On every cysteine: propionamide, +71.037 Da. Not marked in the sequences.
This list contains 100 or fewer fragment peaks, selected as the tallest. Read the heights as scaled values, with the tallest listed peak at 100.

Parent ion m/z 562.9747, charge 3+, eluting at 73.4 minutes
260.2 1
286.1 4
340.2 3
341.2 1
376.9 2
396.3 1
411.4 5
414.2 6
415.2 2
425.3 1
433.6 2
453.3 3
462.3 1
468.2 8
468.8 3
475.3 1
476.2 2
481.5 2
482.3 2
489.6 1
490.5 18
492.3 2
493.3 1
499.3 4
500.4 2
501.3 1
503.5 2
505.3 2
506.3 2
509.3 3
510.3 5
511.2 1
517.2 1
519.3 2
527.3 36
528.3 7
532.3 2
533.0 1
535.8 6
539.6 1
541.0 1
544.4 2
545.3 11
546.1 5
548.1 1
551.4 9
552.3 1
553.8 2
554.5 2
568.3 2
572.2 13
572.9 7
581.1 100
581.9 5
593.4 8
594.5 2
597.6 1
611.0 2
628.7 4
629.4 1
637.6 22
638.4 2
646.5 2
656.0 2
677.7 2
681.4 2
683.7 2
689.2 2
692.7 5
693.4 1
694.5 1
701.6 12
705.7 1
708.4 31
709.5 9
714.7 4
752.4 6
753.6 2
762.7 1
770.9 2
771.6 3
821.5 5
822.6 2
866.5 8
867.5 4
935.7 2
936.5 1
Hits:
1) DGLQIPGANLDSFVIK (0.99)
Modifications: none
Molecular formula: C76H123N19O24
Precursor mass error: +2.0 ppm
Matched intensity: 69%
Neutral mass: 1685.902 Da
Order not fixed by the main ion series: D1-L3, P6-A8, F13-I15
Peak labels: 581.1 -> y11(2+), 527.3 -> b5, 708.4 -> y6, 637.6 -> y12(2+), 490.5 -> b10(2+), 572.2 -> y11-NH3(2+) or y11-H2O(2+), 701.6 -> y13(2+), 709.5 -> y6 M+1, 468.2 -> y8(2+), 866.5 -> b9, 593.4 -> y5, 528.3 -> b5 M+1, 752.4 -> b8, 414.2 -> b4, 821.5 -> y7, 510.3 -> b5-NH3, 286.1 -> b3, 867.5 -> b9 M+1, 509.3 -> b5-H2O, 770.9 -> b15(2+), 376.9 -> b8(2+), 506.3 -> y4, 935.7 -> y8, 594.5 -> y5 M+1, 753.6 -> b8 M+1, 822.6 -> y7 M+1, 415.2 -> b4 M+1, 511.2 -> b5-NH3 M+1, 936.5 -> y8 M+1

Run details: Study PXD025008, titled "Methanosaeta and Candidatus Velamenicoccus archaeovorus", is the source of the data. Sample conditions: run type: fraction series; organism: Methanosaeta and Candidatus Velamenicoccus archaeovorus (enrichment culture); material: cells; medium: methanogenic medium with limonene as carbon source; fraction: gel slice 02. Digestion of the proteins employed trypsin. MS/MS on LTQ Orbitrap Velos, fragmentation by CID. Fragment masses are of low resolution, good to about 0.5 m/z.